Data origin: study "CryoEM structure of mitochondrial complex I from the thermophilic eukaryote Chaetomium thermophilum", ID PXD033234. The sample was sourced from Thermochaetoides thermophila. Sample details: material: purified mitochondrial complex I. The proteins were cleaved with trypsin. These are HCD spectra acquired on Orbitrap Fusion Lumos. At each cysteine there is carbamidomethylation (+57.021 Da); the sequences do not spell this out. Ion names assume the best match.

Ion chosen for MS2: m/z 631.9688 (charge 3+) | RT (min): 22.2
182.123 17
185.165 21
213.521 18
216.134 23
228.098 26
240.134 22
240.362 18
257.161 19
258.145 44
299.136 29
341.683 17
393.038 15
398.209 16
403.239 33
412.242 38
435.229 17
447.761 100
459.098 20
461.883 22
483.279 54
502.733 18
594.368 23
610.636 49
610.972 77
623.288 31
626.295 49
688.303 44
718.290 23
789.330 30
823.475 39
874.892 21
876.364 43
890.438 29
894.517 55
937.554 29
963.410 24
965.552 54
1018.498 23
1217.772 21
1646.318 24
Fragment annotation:
y8	890.438
b6	718.290
b7	789.330
b8	876.364
b9^2+	502.733
b13^2+	688.303
y2-H2O	257.161
y2-NH3	258.145
prec-CH4SO^3+	610.636
prec-NH3^3+	626.295
prec-CH4SO^3+ M+1	610.972
Shortlist: {"RNAM[Oxidation]DNASKNAGEMIQK": "90%"}
Error: +0.7 ppm; Protein: ATP synthase subunit gamma (CTHT_0057740, G0SCM3); Species: Chaetomium thermophilum; Order not fixed by the main ion series: R1-N6, N10-E13, M14-K17